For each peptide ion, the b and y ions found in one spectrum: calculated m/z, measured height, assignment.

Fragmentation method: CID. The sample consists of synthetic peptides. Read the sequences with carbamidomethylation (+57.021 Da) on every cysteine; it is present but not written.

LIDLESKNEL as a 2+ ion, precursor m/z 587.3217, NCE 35
'227.175','80' b(2)
'342.202','110' b(3)
'360.182','20' y(6) 2+
'400.232','20' b(7) 2+
'455.286','120' b(4)
'457.253','30' b(8) 2+
'474.238','70' y(8) 2+
'503.282','120' y(4)
'521.774','999' b(9) 2+
'530.780','100' y(9) 2+
'671.361','30' b(6)
'719.357','140' y(6)
'799.456','30' b(7)
'832.441','70' y(7)
'913.499','50' b(8)
'947.468','240' y(8)
'1042.542','170' b(9)
'1060.552','20' y(9)

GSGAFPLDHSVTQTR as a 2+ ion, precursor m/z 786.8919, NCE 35
'273.119','30' b(4)
'276.167','10' y(2)
'404.225','30' y(3)
'414.720','30' y(7) 2+
'420.188','50' b(5)
'472.233','40' y(8) 2+
'505.273','140' y(4)
'528.775','20' y(9) 2+
'577.302','899' y(10) 2+
'604.341','70' y(5)
'630.325','40' b(7)
'649.312','10' b(13) 2+
'650.836','320' y(11) 2+
'686.354','70' y(12) 2+
'691.373','220' y(6)
'714.865','150' y(13) 2+
'745.352','60' b(8)
'758.381','50' y(14) 2+
'828.432','350' y(7)
'882.410','100' b(9)
'943.459','200' y(8)
'969.442','40' b(10)
'1056.543','90' y(9)
'1068.511','100' b(11)
'1153.596','999' y(10)
'1169.559','30' b(12)
'1297.617','30' b(13)
'1300.664','70' y(11)
'1398.665','10' b(14)

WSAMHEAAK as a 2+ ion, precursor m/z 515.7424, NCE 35
'274.119','235' b(2)
'289.187','118' y(3)
'345.156','59' b(3)
'379.187','235' y(7) 2+
'418.230','176' y(4)
'422.703','235' y(8) 2+
'442.690','59' b(8) 2+
'476.196','118' b(4)
'555.289','353' y(5)
'613.255','118' b(5)
'686.329','353' y(6)
'742.298','118' b(6)
'757.366','999' y(7)
'813.335','59' b(7)
'844.398','470' y(8)
'884.372','353' b(8)

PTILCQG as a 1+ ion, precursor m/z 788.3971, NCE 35
'312.192','170' b(3)
'364.129','649' y(3)
'425.276','300' b(4)
'477.213','260' y(4)
'585.307','509' b(5)
'590.297','220' y(5)
'691.344','70' y(6)
'713.365','999' b(6)

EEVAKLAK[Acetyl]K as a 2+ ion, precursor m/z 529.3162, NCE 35
'251.173','60' y(4) 2+
'259.092','260' b(2)
'315.221','150' y(5) 2+
'317.218','360' y(2)
'350.739','70' y(6) 2+
'358.161','160' b(3)
'371.211','20' b(7) 2+
'388.255','490' y(3)
'400.274','899' y(7) 2+
'429.198','150' b(4)
'456.263','190' b(8) 2+
'464.795','470' y(8) 2+
'501.340','999' y(4)
'557.293','70' b(5)
'629.434','549' y(5)
'670.377','130' b(6)
'700.472','809' y(6)
'741.414','160' b(7)
'799.540','490' y(7)
'911.520','380' b(8)
'928.583','180' y(8)

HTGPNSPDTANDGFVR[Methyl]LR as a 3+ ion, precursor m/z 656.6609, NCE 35
'229.664','10' y(3) 2+
'239.114','110' b(2)
'254.119','10' b(5) 2+
'288.203','20' y(2)
'296.135','10' b(3)
'297.635','10' b(6) 2+
'381.243','799' y(6) 2+
'438.756','40' y(7) 2+
'454.199','10' b(9) 2+
'458.320','20' y(3)
'489.717','10' b(10) 2+
'495.778','20' y(8) 2+
'507.231','30' b(5)
'531.296','30' y(9) 2+
'546.739','10' b(11) 2+
'557.388','20' y(4)
'581.820','380' y(10) 2+
'594.263','70' b(6)
'604.252','40' b(12) 2+
'632.763','40' b(13) 2+
'639.333','150' y(11) 2+
'687.860','110' y(12) 2+
'691.316','20' b(7)
'704.457','20' y(5)
'706.297','10' b(14) 2+
'731.376','40' y(13) 2+
'755.831','20' b(15) 2+
'761.478','70' y(6)
'788.397','150' y(14) 2+
'806.343','70' b(8)
'836.924','210' y(15) 2+
'840.890','30' b(16) 2+
'865.434','999' y(16) 2+
'876.505','10' y(7)
'897.432','50' b(17) 2+
'907.390','40' b(9)
'915.958','220' y(17) 2+
'1162.633','20' y(10)
'1207.497','70' b(12)

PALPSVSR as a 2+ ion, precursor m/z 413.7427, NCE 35
'169.097','370' b(2)
'262.151','10' y(2)
'273.156','20' y(5) 2+
'282.181','410' b(3)
'329.698','100' y(6) 2+
'448.251','20' y(4)
'545.304','999' y(5)
'658.388','270' y(6)
'729.425','60' y(7)

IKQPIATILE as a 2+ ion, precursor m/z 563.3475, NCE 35
'242.186','250' b(2)
'261.145','569' y(2)
'326.213','10' b(6) 2+
'370.245','380' b(3)
'374.229','120' y(3)
'376.737','30' b(7) 2+
'433.279','390' b(8) 2+
'467.298','140' b(4)
'475.276','999' y(4)
'489.821','799' b(9) 2+
'506.806','150' y(9) 2+
'546.313','729' y(5)
'580.382','450' b(5)
'651.419','589' b(6)
'659.397','40' y(6)
'752.466','340' b(7)
'756.450','559' y(7)
'865.551','849' b(8)
'884.509','729' y(8)
'978.635','490' b(9)
'1012.604','60' y(9)

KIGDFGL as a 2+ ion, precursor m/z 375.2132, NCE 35
'132.102','220' y(1)
'189.123','230' y(2)
'242.186','310' b(2)
'299.208','60' b(3)
'309.666','60' b(6) 2+
'336.192','200' y(3)
'414.235','210' b(4)
'451.219','60' y(4)
'508.240','500' y(5)
'561.303','380' b(5)
'618.325','999' b(6)
'621.324','10' y(6)

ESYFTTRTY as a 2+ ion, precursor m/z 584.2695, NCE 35
'182.081','258' y(1)
'217.082','32' b(2)
'283.129','500' y(2)
'321.166','64' y(5) 2+
'380.145','48' b(3)
'394.701','64' y(6) 2+
'439.230','354' y(3)
'443.209','48' b(7) 2+
'476.232','242' y(7) 2+
'493.733','532' b(8) 2+
'527.214','97' b(4)
'540.278','644' y(4)
'628.261','32' b(5)
'641.325','999' y(5)
'729.309','32' b(6)
'788.394','370' y(6)
'885.410','290' b(7)
'951.457','177' y(7)
'986.458','290' b(8)

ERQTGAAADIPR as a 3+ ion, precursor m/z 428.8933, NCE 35
'143.579','20' b(2) 2+
'175.119','50' y(1)
'258.132','30' b(4) 2+
'272.172','230' y(2)
'286.151','290' b(2)
'321.682','460' y(6) 2+
'357.201','450' y(7) 2+
'385.256','330' y(3)
'393.199','500' b(8) 2+
'414.210','50' b(3)
'450.712','230' b(9) 2+
'500.283','999' y(4)
'507.254','180' b(10) 2+
'515.257','30' b(4)
'555.781','40' b(11) 2+
'571.320','579' y(5)
'572.279','200' b(5)
'578.315','30' y(11) 2+
'642.357','130' y(6)
'643.316','270' b(6)
'713.394','20' y(7)
'714.353','150' b(7)
'900.417','10' b(9)

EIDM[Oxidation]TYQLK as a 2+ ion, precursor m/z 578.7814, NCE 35
'243.134','143' b(2)
'260.197','714' y(2)
'388.255','642' y(3)
'400.205','143' y(6) 2+
'457.718','999' y(7) 2+
'551.319','928' y(4)
'652.366','999' y(5)
'799.402','214' y(6)
'897.366','143' b(7)
'914.429','856' y(7)
'1010.450','143' b(8)